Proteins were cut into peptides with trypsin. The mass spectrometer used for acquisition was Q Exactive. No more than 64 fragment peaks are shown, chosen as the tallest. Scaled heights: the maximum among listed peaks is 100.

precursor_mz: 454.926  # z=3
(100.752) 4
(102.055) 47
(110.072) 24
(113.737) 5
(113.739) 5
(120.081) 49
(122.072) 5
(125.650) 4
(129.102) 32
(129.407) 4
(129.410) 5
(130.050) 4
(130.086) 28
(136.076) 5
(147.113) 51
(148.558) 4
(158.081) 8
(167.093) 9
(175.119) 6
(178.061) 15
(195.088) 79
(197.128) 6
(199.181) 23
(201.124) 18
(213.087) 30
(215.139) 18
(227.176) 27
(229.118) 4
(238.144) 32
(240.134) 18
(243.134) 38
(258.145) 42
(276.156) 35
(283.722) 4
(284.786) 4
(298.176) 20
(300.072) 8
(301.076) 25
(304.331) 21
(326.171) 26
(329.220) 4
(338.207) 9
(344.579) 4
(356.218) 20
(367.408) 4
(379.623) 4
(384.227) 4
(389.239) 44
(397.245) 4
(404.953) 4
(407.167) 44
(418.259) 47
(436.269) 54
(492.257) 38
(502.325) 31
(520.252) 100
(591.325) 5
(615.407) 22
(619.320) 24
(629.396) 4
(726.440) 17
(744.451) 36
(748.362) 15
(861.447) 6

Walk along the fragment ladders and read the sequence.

The precursor sits at m/z 454.926 with charge 3+, so the neutral mass is 1361.756 Da.

y ladder as read from the C-terminus, with water plus a proton (19.018) as the base:
y1 147.113: +128.095 = K
y2 276.156: +129.043 = E
y3 389.239: +113.083 = L/I
y4 502.325: +113.086 = L/I
y5 615.407: +113.082 = L/I
y6 744.451: +129.044 = E
MH+ - last y ion: 618.31 = residues left unassigned

b ladder as read from the N-terminus, with a proton (1.007) as the base:
b2 195.088: +194.081 = perhaps G + H (order unknown)
b4 407.167: +212.079 = perhaps D + P (order unknown)
b5 520.252: +113.085 = L/I
b6 619.320: +99.068 = V
b7 748.362: +129.042 = E
b8 861.447: +113.085 = L/I

What the steps support is (194.081 Da)(212.079 Da)LVELLLEK; they leave the rest open. Any L could be I.

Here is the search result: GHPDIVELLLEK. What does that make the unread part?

Gap 194.081 -> GH (194.080)
Gap 212.079 -> PD (212.080)
Its calculated mass is 1361.755 Da, and the precursor gives 1361.756.

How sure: very high, 99%
Peak labels:
102.055 → E immonium
110.072 → H immonium
129.102 → y1-H2O
130.086 → y1-NH3
147.113 → y1
167.093 → a2
195.088 → b2
199.181 → int(LL-CO)
201.124 → int(DI-CO)
213.087 → int(PD)
215.139 → int(EL-CO)
227.176 → int(LL)
229.118 → int(DI)
243.134 → int(EL)
258.145 → y2-H2O
276.156 → y2
326.171 → int(PDI)
338.207 → int(ELL-H2O)
356.218 → int(ELL)
389.239 → y3
407.167 → b4
492.257 → a5
502.325 → y4
520.252 → b5
591.325 → a6
615.407 → y5
619.320 → b6
726.440 → y6-H2O
744.451 → y6
748.362 → b7
861.447 → b8